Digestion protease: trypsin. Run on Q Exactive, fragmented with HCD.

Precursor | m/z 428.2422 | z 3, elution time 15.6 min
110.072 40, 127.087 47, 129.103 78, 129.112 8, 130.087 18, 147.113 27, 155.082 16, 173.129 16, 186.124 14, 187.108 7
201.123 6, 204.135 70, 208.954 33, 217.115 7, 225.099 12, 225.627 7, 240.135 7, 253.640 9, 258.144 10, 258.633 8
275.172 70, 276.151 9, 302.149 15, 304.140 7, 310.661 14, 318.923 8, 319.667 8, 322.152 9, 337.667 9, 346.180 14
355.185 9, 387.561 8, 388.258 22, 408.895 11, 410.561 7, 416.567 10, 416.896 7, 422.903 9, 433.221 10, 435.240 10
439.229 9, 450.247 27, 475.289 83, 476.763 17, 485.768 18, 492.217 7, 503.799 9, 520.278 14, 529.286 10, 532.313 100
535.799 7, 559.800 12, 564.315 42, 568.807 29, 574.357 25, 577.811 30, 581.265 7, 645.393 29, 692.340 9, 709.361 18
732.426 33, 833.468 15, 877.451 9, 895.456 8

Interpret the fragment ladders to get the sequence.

Precursor at m/z 428.2422 and 3+, hence neutral mass 1281.705 Da.

y series (read from the C-terminus; start 19.018, water plus a proton):
y1 147.113: +128.095 = K
y2 204.135: +57.022 = G
y3 275.172: +71.037 = A
y4 388.258: +113.086 = L/I
y5 475.289: +87.031 = S
y6 574.357: +99.068 = V
y7 645.393: +71.036 = A
y8 732.426: +87.033 = S
y9 833.468: +101.042 = T
Whole peptide (MH+) minus the last y ion: 449.24 = an open gap

b series | from N-terminus | start H+ (1.007):
b(n) 450.247: +449.240 = an open gap
b(n) 709.361: +259.114 = a gap (could be C + R, or M + Q, in either order)
b(n) 895.456: +186.095 = a gap (could be W, or S + V, in either order)

From these steps alone: {449.240}TSAVSLAGK. L = Leu or Ile.

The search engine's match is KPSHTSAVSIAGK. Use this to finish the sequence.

Gap 449.240 -> KPSH (449.239)
The whole peptide comes to 1281.704 Da, against 1281.705 measured.

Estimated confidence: 99%
What each peak is:
m/z 110.072: imm. H
m/z 129.103: y1-H2O
m/z 130.087: y1-NH3
m/z 147.113: y1
m/z 173.129: SI-CO internal
m/z 186.124: y2-H2O
m/z 187.108: y2-NH3
m/z 201.123: SI internal
m/z 204.135: y2
m/z 217.115: b4-NH3++
m/z 225.099: SH internal
m/z 225.627: b4++
m/z 258.144: y3-NH3
m/z 275.172: y3
m/z 276.151: b5++
m/z 304.140: PSH-H2O internal
m/z 310.661: b6-H2O++
m/z 319.667: b6++
m/z 322.152: PSH internal
m/z 346.180: b7-H2O++
m/z 355.185: b7++
m/z 388.258: y4
m/z 433.221: b4-NH3
m/z 439.229: b9-H2O++
m/z 450.247: b4
m/z 475.289: y5
m/z 476.763: y10-H2O++
m/z 485.768: y10++
m/z 520.278: y11-H2O++
m/z 529.286: y11++
m/z 559.800: b12-H2O++
m/z 568.807: b12++
m/z 574.357: y6
m/z 577.811: y12++
m/z 581.265: PSHTSA internal
m/z 645.393: y7
m/z 692.340: b7-NH3
m/z 709.361: b7
m/z 732.426: y8
m/z 833.468: y9
m/z 877.451: b9-H2O
m/z 895.456: b9